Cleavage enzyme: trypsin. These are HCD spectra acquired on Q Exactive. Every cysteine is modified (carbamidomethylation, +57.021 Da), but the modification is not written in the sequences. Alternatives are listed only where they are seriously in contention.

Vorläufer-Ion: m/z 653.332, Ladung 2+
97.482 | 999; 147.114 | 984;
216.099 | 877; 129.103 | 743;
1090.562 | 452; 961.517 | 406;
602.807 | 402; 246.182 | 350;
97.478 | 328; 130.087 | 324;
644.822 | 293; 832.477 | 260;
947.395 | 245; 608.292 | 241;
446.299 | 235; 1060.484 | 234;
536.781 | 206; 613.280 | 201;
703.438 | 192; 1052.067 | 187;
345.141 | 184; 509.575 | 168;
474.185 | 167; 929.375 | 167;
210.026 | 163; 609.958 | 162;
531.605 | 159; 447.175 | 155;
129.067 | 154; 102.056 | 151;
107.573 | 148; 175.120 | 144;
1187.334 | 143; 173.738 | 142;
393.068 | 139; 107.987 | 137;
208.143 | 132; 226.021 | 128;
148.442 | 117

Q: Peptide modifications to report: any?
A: No modifications to list.

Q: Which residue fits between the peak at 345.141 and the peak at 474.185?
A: The residue mass of glutamate (E) is 129.043, which matches the gap of 129.044.

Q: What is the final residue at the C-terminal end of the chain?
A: That is lysine (K).

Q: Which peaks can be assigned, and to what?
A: 147.114 [y1 +K]; 246.182 [y2 +V]; 446.299 [y4 +SI]; 703.438 [y6 +KE]; 832.477 [y7 +E]; 961.517 [y8 +E]; 1090.562 [y9 +E]; 602.807 [y10(2+) +N]; 216.099 [b2 +TN]; 345.141 [b3 +E]; 474.185 [b4 +E]; 947.395 [b8]; 1060.484 [b9 +I]; 129.103 [y1-H2O]; 130.087 [y1-NH3]; 536.781 [y9-H2O(2+)]; 644.822 [prec-NH3(2+)]; 102.056 [E immonium]

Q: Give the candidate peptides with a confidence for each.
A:
1. TNEEEKESIVK | 0.99

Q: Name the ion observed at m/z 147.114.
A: m/z 147.114 = y1; the last residue (K), charge 1+.